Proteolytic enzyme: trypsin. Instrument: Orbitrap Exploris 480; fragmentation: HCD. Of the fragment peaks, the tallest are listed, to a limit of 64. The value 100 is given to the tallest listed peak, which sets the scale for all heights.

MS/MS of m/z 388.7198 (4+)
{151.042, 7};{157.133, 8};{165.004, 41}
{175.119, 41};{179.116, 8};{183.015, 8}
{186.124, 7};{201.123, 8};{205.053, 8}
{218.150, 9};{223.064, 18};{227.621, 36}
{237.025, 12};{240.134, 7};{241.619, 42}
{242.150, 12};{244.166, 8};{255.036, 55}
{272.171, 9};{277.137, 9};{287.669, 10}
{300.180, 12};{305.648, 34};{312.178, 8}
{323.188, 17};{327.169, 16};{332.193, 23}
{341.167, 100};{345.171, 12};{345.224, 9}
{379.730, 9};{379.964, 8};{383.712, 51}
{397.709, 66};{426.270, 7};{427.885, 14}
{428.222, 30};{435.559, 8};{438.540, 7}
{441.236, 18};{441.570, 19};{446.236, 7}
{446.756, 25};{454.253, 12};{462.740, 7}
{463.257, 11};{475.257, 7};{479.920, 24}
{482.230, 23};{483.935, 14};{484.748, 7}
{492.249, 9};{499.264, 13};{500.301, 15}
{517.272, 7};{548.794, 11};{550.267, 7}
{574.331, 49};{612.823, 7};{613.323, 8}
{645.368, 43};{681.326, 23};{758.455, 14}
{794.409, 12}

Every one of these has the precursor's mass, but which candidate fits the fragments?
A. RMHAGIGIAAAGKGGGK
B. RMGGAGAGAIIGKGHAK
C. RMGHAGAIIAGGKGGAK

C; RMGHAGAIIAGGKGGAK.

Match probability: 99%
Assigned peaks:
m/z 186.124: internal GK
m/z 201.123: y2-NH3
m/z 218.150: y2
m/z 241.619: b4^2
m/z 242.150: internal GAI
m/z 277.137: b5^2
m/z 287.669: y7^2
m/z 305.648: b6^2
m/z 323.188: y8^2
m/z 332.193: y4
m/z 341.167: b7^2
m/z 345.171: b3
m/z 379.730: y9^2
m/z 397.709: b8^2
m/z 454.253: b9^2
m/z 482.230: b4
m/z 500.301: y12^2
m/z 574.331: y7
m/z 645.368: y8
m/z 681.326: b7
m/z 758.455: y9
m/z 794.409: b8